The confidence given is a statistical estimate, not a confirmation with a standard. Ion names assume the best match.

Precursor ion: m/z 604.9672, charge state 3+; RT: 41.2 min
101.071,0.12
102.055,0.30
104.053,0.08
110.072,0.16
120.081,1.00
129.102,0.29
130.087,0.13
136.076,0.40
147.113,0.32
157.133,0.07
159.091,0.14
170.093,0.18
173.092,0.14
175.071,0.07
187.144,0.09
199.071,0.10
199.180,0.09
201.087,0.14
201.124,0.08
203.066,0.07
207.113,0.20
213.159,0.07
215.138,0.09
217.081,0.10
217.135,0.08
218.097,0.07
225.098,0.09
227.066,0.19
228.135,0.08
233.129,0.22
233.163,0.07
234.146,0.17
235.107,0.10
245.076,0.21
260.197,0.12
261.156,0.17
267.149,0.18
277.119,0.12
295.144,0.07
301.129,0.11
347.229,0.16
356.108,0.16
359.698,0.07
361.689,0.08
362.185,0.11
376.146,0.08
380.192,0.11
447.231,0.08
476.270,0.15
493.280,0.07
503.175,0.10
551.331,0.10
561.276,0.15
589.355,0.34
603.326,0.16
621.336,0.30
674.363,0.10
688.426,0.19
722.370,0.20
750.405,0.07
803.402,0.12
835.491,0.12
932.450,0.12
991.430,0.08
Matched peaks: 101.071 (immonium Q) | 102.055 (a1) | 110.072 (immonium H) | 129.102 (y1-H2O) | 130.087 (y1-NH3) | 136.076 (immonium Y) | 147.113 (y1) | 159.091 (immonium W) | 215.138 (a2) | 261.156 (y2) | 359.698 (b6++) | 362.185 (b3-H2O) | 380.192 (b3) | 447.231 (y3) | 493.280 (b4) | 561.276 (y4) | 603.326 (b5-H2O) | 621.336 (b5) | 674.363 (y5) | 803.402 (y6) | 932.450 (y7)
Call: ELHLQPYEEINWNK
Probability correct: 99%
Competing matches: n/a
Precursor error: -2.5 ppm
Intensity explained: 36%
Bonds covered: 11 of 13
Order taken from the database: E1-H3

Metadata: Source organism: Arabidopsis thaliana. The sample: material: anthers; time: flower stage 12-15; genotype: wild type; extract: anti-FLAG immunoprecipitation. Digest: trypsin. The fragmentation method was HCD, and the measurements were made on LTQ.